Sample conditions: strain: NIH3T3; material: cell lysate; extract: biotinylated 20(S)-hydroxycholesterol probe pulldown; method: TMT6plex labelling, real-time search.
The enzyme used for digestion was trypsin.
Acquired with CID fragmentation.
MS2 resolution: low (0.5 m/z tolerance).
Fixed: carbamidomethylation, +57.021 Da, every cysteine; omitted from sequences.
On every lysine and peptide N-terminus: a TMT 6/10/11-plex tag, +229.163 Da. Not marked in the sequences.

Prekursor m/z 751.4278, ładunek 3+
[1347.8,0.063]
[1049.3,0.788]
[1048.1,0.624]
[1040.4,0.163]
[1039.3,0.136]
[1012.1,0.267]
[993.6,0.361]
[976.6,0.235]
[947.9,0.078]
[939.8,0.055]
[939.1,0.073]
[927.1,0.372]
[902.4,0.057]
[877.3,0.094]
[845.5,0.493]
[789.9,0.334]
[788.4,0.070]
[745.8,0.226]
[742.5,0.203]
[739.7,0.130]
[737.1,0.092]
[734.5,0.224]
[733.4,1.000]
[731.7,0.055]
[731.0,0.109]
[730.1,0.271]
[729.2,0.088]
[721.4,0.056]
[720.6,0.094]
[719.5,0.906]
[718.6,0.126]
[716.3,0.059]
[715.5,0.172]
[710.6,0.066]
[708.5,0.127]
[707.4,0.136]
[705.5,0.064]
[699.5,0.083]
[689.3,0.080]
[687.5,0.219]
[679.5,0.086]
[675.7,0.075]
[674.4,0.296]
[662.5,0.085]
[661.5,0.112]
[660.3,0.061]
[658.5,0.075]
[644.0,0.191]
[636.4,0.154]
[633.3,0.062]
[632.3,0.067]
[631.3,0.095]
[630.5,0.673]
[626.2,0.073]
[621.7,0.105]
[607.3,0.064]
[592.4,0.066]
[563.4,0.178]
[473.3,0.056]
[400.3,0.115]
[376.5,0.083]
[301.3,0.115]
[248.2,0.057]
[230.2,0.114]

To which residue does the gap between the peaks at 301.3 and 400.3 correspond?
The gap amounts to 99.0; the matching residue is valine (V) at residue mass 99.1.

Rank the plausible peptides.
AVYPAFDKNNPSNK (secure)

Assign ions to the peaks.
733.4 (b9 2+), 630.5 (y7 2+), 845.5 (y11 2+), 927.1 (y12 2+), 993.6 (b7), 789.9 (b10 2+), 674.4 (y4), 976.6 (y13 2+), 745.8 (p-H2O 3+), 563.4 (b3), 400.3 (b2), 301.3 (b1), 376.5 (y1), 939.1 (b13 2+), 788.4 (y5), 660.3 (b4), 902.4 (y6), 473.3 (y2-NH3)